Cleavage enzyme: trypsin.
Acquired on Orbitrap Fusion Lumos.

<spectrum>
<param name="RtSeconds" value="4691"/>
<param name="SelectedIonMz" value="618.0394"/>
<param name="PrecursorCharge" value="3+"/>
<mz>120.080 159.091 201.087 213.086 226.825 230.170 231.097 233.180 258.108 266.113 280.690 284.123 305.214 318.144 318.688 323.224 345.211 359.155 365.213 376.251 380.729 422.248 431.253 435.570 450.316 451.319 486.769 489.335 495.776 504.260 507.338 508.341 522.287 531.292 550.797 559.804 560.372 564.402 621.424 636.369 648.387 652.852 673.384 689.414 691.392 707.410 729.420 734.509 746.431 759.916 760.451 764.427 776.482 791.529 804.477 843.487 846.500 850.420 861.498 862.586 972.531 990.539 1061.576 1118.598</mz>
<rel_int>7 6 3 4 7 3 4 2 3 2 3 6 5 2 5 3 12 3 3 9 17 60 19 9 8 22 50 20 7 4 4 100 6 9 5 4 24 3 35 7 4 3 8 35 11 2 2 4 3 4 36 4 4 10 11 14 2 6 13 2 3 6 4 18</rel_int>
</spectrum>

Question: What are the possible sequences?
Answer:
  [+304.2071]-AIAEATEAGLLGK[+304.2071] (99%)

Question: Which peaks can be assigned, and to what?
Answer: {"201.087": "AE internal", "213.086": "TE-H2O internal", "231.097": "TE internal", "258.108": "EAG internal", "305.214": "whole tag", "359.155": "TEAG internal", "376.251": "b1+", "451.319": "y1+", "489.335": "b2+", "508.341": "y2+", "560.372": "b3+", "621.424": "y3+", "673.384": "y11-H2O++", "689.414": "b4+", "734.509": "y4+", "760.451": "b5+", "791.529": "y5+", "843.487": "b6-H2O+", "861.498": "b6+", "972.531": "b7-H2O+", "990.539": "b7+", "1061.576": "b8+", "1118.598": "b9+"}

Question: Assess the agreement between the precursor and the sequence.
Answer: With a calculated m/z of 618.0394, the error comes to +0.1 ppm.

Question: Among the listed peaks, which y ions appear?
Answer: y1, y2, y3, y4 and y5.